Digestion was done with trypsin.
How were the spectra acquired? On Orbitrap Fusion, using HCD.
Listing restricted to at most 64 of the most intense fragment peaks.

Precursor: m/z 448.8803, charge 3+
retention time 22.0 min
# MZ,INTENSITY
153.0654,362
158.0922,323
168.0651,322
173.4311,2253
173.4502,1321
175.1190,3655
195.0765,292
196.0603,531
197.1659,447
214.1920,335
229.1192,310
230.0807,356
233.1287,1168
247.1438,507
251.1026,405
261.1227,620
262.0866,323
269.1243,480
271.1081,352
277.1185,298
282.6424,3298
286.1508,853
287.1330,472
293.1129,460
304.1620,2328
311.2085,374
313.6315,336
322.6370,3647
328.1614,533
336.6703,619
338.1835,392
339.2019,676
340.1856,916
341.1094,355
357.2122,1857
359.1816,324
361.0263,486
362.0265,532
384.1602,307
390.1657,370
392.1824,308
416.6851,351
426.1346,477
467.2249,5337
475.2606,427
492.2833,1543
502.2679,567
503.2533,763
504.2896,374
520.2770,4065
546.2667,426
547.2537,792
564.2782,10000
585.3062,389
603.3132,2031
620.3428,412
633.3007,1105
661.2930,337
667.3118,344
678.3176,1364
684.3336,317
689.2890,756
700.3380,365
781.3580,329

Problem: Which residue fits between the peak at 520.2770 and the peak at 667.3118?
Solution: The two peaks differ by 147.0348; this matches methionine (M) with oxidation, residue mass 147.0354.

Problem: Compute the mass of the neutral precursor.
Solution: Using (m/z − 1.00728) × 3, the mass is 1343.619 Da.

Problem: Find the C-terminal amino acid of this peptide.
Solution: The residue is arginine (R).

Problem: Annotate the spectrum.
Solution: y1 +R = 175.1190, y2 +E = 304.1620, y3 +Y = 467.2249, y4 +P = 564.2782, y4^2 = 282.6424, y5 +N = 678.3176, b3 +KLD = 357.2122, b4 +Y = 520.2770, b5 +M[Oxidation] = 667.3118, b6 +N = 781.3580, y1-NH3 = 158.0922, y2-H2O = 286.1508, y2-NH3 = 287.1330, y4-H2O = 546.2667, y4-NH3 = 547.2537, y5-NH3 = 661.2930, b3-H2O = 339.2019, b3-NH3 = 340.1856, b4-H2O = 502.2679, b4-NH3 = 503.2533, b5-CH4SO = 603.3132, a2 = 214.1920, a4 = 492.2833, int(LD) = 229.1192, int(PY-CO) = 233.1287, int(PY) = 261.1227, int(M[Oxidation]N) = 262.0866, int(YE) = 293.1129, int(PYE) = 390.1657, int(LDY) = 392.1824, int(DYM[Oxidation]) = 426.1346

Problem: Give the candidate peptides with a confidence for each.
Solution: KLDYM[Oxidation]NPYER, very strong

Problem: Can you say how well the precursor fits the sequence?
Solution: Against the calculated m/z of 448.8799, the error is +0.8 ppm.

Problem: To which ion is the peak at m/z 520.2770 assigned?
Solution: m/z 520.2770 represents b4, namely the first 4 residues (KLDY), charge 1+.

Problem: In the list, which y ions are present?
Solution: y1, y2, y3, y4 and y5.